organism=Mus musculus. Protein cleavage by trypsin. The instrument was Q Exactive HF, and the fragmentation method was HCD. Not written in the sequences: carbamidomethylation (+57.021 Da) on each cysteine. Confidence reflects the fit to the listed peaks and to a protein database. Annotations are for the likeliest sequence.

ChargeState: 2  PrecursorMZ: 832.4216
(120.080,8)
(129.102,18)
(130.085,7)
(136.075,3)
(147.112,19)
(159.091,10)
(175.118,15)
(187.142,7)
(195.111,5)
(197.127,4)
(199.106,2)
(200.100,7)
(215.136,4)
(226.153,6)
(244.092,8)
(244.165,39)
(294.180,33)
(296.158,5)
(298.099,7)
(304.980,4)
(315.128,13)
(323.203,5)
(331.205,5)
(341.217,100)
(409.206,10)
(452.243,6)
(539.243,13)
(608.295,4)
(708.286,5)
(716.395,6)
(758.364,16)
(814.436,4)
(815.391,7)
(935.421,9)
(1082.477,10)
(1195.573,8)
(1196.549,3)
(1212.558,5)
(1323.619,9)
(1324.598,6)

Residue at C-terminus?
Lysine (K)

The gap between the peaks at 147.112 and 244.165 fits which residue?
The gap comes to 97.053. The residue that fits is proline (P), residue mass 97.053.

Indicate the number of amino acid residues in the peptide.
Peptide length = 14 residues.

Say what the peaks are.
147.112  y1 +K
244.165  y2 +P
341.217  y3 +P
199.106  b2 +TP
708.286  b6
935.421  b8 +NL
1082.477  b9 +F
1195.573  b10 +L
1323.619  b11 +Q
129.102  y1-H2O
130.085  y1-NH3
226.153  y2-H2O
452.243  y4-NH3
195.111  internal PP
244.092  internal EN
120.080  immonium F

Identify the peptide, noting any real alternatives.
  TPENHENLFLQPPK, probability 99%